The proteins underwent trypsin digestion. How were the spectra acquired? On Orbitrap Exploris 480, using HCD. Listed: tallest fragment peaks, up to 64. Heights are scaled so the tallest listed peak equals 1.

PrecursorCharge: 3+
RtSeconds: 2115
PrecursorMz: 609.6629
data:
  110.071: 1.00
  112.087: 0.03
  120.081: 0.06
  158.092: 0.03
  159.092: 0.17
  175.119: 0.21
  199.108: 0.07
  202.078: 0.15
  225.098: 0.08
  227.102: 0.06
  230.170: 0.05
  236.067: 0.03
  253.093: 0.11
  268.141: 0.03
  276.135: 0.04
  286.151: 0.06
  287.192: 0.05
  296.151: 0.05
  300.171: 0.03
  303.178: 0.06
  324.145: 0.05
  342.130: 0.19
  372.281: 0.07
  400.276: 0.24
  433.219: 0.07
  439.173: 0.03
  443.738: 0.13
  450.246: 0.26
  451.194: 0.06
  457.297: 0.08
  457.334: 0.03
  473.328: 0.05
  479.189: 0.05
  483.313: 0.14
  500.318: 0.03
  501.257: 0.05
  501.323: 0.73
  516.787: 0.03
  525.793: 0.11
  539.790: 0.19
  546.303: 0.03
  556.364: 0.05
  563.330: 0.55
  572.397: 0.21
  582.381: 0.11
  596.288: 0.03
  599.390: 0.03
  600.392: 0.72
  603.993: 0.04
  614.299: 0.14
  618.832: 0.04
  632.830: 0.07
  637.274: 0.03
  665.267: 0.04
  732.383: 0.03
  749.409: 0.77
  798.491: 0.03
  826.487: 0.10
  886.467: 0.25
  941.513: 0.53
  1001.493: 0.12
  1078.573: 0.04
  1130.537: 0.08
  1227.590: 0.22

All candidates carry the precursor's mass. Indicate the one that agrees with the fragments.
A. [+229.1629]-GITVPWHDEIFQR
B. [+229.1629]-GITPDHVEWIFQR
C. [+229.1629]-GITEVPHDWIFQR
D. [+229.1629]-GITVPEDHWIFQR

D ([+229.1629]-GITVPEDHWIFQR).

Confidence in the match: secure
Peak labels: Imm-H at 110.071; Imm-R-NH3 at 112.087; Imm-F at 120.081; y1-NH3 at 158.092; Imm-W at 159.092; y1 at 175.119; internal PE-CO at 199.108; internal DH-CO at 225.098; internal PE at 227.102; cleaved tag at 230.170; internal DH at 253.093; internal FQ at 276.135; y2-NH3 at 286.151; b1 at 287.192; internal HW-CO at 296.151; internal WI at 300.171; y2 at 303.178; internal HW at 324.145; internal PED at 342.130; a2 at 372.281; b2 at 400.276; y3-NH3 at 433.219; internal DHW at 439.173; y6 2+ at 443.738; y3 at 450.246; a3 at 473.328; internal PEDH at 479.189; b3-H2O at 483.313; y7 2+ at 501.257; b3 at 501.323; b8 2+ at 539.790; y4-NH3 at 546.303; y4 at 563.330; a4 at 572.397; b4-H2O at 582.381; b4 at 600.392; parent-NH3 3+ at 603.993; y9 2+ at 614.299; b9 2+ at 632.830; internal PEDHW at 665.267; y5-NH3 at 732.383; y5 at 749.409; a6 at 798.491; b6 at 826.487; y6 at 886.467; b7 at 941.513; y7 at 1001.493; b8 at 1078.573; y8 at 1130.537; y9 at 1227.590